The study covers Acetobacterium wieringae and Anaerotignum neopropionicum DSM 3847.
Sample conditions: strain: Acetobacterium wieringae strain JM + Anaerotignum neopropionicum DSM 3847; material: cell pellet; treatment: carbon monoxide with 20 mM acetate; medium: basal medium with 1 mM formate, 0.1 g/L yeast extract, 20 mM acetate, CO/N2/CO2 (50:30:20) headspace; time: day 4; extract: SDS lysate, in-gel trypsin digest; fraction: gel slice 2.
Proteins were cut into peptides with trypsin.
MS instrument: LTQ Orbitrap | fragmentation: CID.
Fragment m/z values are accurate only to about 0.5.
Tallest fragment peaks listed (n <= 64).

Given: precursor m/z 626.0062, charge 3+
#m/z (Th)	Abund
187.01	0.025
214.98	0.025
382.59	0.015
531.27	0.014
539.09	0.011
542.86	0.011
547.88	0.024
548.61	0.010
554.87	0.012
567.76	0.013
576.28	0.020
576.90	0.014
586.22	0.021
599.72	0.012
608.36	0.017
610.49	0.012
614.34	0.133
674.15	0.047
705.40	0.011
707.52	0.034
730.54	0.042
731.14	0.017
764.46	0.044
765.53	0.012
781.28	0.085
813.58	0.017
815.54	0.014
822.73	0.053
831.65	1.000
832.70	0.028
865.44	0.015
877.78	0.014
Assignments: 707.52 [y6]; 764.46 [y7]; 674.15 [y12^2]; 730.54 [y13^2]; 781.28 [y14^2]; 831.65 [y15^2]; 214.98 [b2]; 822.73 [y15-18^2]; 547.88 [b10-18^2]; 765.53 [y7 iso1]
Assignment: TITTLREPSLGPC[Carbamidomethyl]FGVK
Confidence: 99%
Mods: carbamidomethylation on C13
Formula: C83H138N22O25S
Calculated monoisotopic mass: 1874.9924 Da
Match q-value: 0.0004
Order not fixed by the main ion series: T1-I2, R6-L10, P12-K17